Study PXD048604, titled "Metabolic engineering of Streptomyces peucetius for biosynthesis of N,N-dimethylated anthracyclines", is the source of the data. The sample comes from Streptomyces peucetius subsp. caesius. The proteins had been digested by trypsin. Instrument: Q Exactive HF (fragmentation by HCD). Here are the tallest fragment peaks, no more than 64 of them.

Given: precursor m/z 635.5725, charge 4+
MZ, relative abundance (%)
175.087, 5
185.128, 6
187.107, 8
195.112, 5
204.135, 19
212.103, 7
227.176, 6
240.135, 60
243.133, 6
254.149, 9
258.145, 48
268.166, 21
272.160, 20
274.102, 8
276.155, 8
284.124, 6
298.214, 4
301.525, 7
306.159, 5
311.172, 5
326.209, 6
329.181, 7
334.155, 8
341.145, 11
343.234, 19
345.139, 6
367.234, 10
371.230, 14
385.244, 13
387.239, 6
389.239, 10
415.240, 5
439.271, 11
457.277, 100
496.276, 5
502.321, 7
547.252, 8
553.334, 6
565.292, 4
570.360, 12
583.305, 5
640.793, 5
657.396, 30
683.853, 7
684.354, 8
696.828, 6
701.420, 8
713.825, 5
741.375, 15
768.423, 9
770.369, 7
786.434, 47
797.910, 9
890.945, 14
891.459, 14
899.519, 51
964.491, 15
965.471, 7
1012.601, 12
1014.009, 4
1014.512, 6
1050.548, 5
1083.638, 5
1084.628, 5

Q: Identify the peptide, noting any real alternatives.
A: ATGDPAVFWLDEGRAHDAQLIEK [99%]

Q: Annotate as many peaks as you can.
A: b3-H2O at 212.103, y2-H2O at 258.145, internal PAV at 268.166, internal TGD at 274.102, y2 at 276.155, internal DPA at 284.124, internal GDPA at 341.145, b4 at 345.139, y3-H2O at 371.230, y3 at 389.239, y4 at 502.321, y12++ at 683.853, y12++ isotope at 684.354, y6 at 701.420, y13++ at 741.375, y14++ at 797.910, y15++ at 890.945, y16++ at 964.491, y17++ at 1014.009, y17++ isotope at 1014.512
Another precursor seems to contribute: VSALLESLPGVGK, charge 2, m/z 635.38; its peaks: b2 at 187.107, y2 at 204.135, y5 at 457.277, y6 at 570.360, y7 at 657.396, y8 at 786.434, y9 at 899.519, y10 at 1012.601, y11 at 1083.638